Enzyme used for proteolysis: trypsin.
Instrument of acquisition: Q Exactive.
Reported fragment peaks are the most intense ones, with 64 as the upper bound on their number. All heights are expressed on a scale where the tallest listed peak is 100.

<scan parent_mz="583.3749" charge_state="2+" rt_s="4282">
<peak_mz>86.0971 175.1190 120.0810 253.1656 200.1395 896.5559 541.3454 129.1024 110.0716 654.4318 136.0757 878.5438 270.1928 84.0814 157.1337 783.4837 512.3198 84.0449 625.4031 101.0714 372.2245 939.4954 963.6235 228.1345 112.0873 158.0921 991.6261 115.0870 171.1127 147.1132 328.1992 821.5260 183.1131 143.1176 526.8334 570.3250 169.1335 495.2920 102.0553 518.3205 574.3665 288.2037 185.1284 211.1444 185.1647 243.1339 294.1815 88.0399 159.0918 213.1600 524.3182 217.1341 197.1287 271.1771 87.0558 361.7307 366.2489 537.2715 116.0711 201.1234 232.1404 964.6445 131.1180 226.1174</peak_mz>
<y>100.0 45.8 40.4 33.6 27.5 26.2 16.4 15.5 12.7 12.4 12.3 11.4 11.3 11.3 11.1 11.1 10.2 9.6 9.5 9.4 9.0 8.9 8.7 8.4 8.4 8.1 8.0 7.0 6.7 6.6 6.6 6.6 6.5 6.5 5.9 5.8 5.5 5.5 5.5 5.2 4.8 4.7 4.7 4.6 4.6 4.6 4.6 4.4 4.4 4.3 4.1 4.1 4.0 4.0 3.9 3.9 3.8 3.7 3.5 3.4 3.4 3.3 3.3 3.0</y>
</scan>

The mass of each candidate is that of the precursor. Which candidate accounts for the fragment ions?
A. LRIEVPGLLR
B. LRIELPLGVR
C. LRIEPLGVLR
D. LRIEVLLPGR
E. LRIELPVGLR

E, which is LRIELPVGLR.

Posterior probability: 0.99
Annotated peaks: 84.0449 is E-H2O immonium | 86.0971 is L/I immonium | 102.0553 is E immonium | 112.0873 is R-NH3 immonium | 143.1176 is internal-GL-CO | 158.0921 is y1-NH3 | 169.1335 is internal-PV-CO | 171.1127 is internal-GL | 175.1190 is y1 | 197.1287 is internal-PV | 211.1444 is internal-LP | 243.1339 is internal-IE | 253.1656 is b2-NH3 | 270.1928 is b2 | 271.1771 is y5 2+ | 288.2037 is y2 | 328.1992 is y3-NH3 | 361.7307 is b6 2+ | 366.2489 is b3-NH3 | 495.2920 is b4-NH3 | 512.3198 is b4 | 518.3205 is y9-NH3 2+ | 524.3182 is y5-NH3 | 526.8334 is y9 2+ | 541.3454 is y5 | 574.3665 is precursor-H2O 2+ | 625.4031 is b5 | 654.4318 is y6 | 821.5260 is b7 | 878.5438 is b8 | 896.5559 is y8 | 991.6261 is b9